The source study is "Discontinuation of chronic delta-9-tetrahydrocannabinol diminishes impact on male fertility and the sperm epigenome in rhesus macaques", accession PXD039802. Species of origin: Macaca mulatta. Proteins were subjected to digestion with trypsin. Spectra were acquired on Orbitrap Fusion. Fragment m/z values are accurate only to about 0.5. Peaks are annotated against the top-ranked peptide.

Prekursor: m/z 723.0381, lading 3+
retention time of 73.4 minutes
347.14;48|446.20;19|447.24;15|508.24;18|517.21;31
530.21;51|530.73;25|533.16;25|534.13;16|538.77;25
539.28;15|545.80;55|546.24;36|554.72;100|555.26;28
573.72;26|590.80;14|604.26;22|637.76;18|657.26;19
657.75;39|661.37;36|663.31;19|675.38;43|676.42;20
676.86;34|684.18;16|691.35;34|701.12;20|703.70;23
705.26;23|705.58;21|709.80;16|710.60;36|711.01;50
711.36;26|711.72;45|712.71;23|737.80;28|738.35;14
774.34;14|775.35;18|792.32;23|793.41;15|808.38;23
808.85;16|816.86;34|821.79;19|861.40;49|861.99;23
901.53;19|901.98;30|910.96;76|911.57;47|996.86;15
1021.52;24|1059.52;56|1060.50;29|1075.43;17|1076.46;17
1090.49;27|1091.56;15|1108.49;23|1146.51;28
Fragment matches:
- y3, 347.14
- y4, 446.20
- y11++, 530.21
- y5, 533.16
- y12++, 573.72
- y6, 604.26
- y13++ or b9-H2O++, 637.76
- b3, 661.37
- y7, 691.35
- b4-NH3, 775.35
- b4, 792.32
- b4 isotope, 793.41
- b13-H2O++ or y16-H2O++, 808.85
- b14++, 861.40
- b15-H2O++, 901.98
- b15++, 910.96
- b6, 1021.52
- y11, 1059.52
- y11 isotope, 1060.50
- b7-H2O, 1090.49
- b7, 1108.49
- y12, 1146.51
Candidate sequences:
1. (tmtpro)-DIQMTQSPSALSASVGDR (99%)
Mods: a TMTpro tag on the N-terminus; Molecular formula: C83[13C]7H152N24[15N]2O33S; Monoisotopic mass: 2166.0911 Da; Mass error: +0.6 ppm; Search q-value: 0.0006; Neutral mass: 2166.092 Da; Order not shown by the fragments: D1-Q3, T5-Q6, P8-L11, G16-R18